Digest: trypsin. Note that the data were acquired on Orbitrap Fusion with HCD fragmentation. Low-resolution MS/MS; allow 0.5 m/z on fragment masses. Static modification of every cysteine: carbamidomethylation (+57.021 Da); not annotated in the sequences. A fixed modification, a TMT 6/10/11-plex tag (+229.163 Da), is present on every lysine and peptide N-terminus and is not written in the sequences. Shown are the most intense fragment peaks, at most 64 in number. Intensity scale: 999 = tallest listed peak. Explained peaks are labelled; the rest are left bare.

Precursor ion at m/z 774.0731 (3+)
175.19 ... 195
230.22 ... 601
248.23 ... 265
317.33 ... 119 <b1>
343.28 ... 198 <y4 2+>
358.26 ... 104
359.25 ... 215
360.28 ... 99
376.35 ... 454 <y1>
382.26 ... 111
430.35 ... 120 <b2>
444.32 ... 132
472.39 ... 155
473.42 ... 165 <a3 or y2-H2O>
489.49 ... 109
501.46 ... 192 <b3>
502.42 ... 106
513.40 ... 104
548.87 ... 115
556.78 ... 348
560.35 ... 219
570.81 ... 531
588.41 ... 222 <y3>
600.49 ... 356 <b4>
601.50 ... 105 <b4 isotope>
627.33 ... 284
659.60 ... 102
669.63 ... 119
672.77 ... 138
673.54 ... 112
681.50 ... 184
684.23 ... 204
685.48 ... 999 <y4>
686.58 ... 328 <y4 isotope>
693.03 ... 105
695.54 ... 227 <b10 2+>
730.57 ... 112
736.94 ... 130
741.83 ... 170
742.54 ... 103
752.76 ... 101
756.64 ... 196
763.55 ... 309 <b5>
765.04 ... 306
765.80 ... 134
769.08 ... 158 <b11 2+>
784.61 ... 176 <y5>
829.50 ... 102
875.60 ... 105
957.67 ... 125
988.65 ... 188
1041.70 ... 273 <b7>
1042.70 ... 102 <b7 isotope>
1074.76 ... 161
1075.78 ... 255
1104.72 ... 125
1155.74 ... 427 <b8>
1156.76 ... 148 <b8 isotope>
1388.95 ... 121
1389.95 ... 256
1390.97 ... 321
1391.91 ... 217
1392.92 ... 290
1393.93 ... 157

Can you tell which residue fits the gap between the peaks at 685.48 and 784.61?
Between the peaks lies a gap of 99.13, matching valine (V), for which the residue mass is 99.07.

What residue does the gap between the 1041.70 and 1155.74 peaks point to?
That is a gap of 114.04, so it matches asparagine (N) (residue mass 114.04).

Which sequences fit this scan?
SIAVYYDNPHM[Oxidation]VPPDK
Conf.: confident, 99%

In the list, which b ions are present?
b1, b2, b3, b4, b5, b7, b8, b10 and b11.

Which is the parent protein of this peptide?
Testis-expressed protein 264 (TEX264, Q9Y6I9), residues 76 to 91.

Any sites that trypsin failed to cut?
No site was missed.

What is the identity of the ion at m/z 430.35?
Peak at m/z 430.35, assigned b2: the first 2 residues (SI), charge 1+.